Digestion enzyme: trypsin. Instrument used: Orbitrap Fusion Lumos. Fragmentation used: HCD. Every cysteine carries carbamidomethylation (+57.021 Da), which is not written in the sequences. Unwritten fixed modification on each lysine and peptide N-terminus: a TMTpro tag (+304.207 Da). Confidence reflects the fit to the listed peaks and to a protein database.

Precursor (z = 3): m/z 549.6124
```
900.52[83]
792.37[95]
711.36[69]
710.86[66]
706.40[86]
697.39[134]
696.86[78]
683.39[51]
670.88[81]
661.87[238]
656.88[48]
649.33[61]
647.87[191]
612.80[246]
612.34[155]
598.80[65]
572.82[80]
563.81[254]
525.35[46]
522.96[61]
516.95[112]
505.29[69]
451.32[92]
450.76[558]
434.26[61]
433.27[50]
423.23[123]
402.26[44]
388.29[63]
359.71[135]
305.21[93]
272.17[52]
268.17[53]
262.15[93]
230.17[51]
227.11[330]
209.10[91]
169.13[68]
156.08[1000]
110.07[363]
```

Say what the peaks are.
- 156.08: y1+
- 450.76: b5-H3PO4++
- 110.07: immonium H
- 227.11: y2+
- 563.81: b7-H3PO4++
- 612.80: b7++
- 661.87: b9-H3PO4++
- 612.34: b8-H3PO4++
- 359.71: b3++
- 697.39: b10-H3PO4++
- 423.23: y4+
- 516.95: prec-H3PO4+++
- 305.21: cleaved tag
- 209.10: y2-H2O+
- 900.52: b5-H3PO4+
- 711.36: b9++ isotope
- 710.86: b9++
- 649.33: y6+
- 268.17: internal-PVA
- 433.27: b1+

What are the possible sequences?
QERLS[Phospho]PEPVAH (secure)

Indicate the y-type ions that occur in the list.
y1, y2, y4 and y6.